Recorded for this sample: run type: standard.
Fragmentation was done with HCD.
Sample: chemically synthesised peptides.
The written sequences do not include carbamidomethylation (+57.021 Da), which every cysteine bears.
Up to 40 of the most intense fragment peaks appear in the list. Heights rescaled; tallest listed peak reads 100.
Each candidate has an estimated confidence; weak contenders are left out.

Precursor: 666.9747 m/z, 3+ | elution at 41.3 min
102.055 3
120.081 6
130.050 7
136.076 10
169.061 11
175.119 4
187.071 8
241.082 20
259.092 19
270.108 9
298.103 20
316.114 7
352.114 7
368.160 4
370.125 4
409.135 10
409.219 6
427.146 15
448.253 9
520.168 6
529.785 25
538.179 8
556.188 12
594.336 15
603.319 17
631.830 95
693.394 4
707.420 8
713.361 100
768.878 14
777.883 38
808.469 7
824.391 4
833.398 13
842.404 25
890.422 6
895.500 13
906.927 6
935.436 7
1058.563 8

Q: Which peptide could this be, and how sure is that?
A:
- EGEEEYGFYSTLGKSFR, probability 0.99

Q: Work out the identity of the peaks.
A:
a1 102.06
immonium F 120.08
immonium Y 136.08
b2-H2O 169.06
y1 175.12
b2 187.07
int EE-H2O 241.08
int EE 259.09
b3-H2O 298.10
b3 316.11
int YGF 368.16
y3 409.22
b4-H2O 427.15
y8++ 448.25
y9++ 529.79
b5-H2O 556.19
y5 594.34
y10++ 603.32
y11++ 631.83
y6 707.42
y12++ 713.36
y13-H2O++ 768.88
y13++ 777.88
y7 808.47
y14-H2O++ 833.40
y14++ 842.40
y8 895.50
y15++ 906.93
y16++ 935.44
y9 1058.56

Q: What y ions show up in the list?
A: y1, y3, y5, y6, y7, y8, y9, y10, y11, y12, y13, y14, y15 and y16.

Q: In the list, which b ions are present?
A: b2 and b3.